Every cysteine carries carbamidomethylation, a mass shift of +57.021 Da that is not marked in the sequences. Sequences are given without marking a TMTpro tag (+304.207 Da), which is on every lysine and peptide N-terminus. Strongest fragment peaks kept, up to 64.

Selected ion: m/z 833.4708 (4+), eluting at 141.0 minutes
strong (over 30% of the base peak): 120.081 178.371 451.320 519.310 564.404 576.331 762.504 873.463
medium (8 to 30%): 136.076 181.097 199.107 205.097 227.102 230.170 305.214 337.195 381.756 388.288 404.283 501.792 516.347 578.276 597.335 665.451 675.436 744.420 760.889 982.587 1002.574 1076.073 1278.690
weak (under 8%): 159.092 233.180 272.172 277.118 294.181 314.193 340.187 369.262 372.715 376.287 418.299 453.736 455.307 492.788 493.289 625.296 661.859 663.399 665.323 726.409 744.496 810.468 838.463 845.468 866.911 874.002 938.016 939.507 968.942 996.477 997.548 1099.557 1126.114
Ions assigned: 451.320 is y1 +K, 564.404 is y2 +L, 665.451 is y3 +T, 762.504 is y4 +P, 381.756 is y4++, 982.587 is y6 +GY, 404.283 is b1 +V, 519.310 is b2 +D, 576.331 is b3 +G, 744.420 is b5 +PA, 873.463 is b6 +E, 1099.557 is b8 +PE, 938.016 is b12++, 1076.073 is b14++ +FE, 744.496 is y4-H2O, 726.409 is b5-H2O, 376.287 is a1, 845.468 is a6, 181.097 is internal-PT-H2O, 199.107 is internal-PT, 227.102 is internal-EP, 277.118 is internal-EF, 340.187 is internal-PEL, 663.399 is internal-TKE, 810.468 is internal-TKEF, 838.463 is internal-KEFE, 1002.574 is internal-PELTKE, 120.081 is F immonium, 136.076 is Y immonium, 305.214 is tag ion
Top candidate: VDGPAEPELTKEFEVVGYPTLK (prob. 0.99)
Calculated mass: 3329.8580 Da
Intensity explained: 70%
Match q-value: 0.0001
From protein: Protein disulfide-isomerase A2 (Pdia2, D3Z6P0)
Position in protein: 103-124
Measured neutral mass: 3329.854 Da

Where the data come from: Sample from Mus musculus. Experimental condition: material: pancreas tissue; extract: phosphopeptide enrichment (Fe-NTA). Proteins were digested with trypsin. For these measurements the instrument was Orbitrap Fusion Lumos and fragmentation was done by HCD.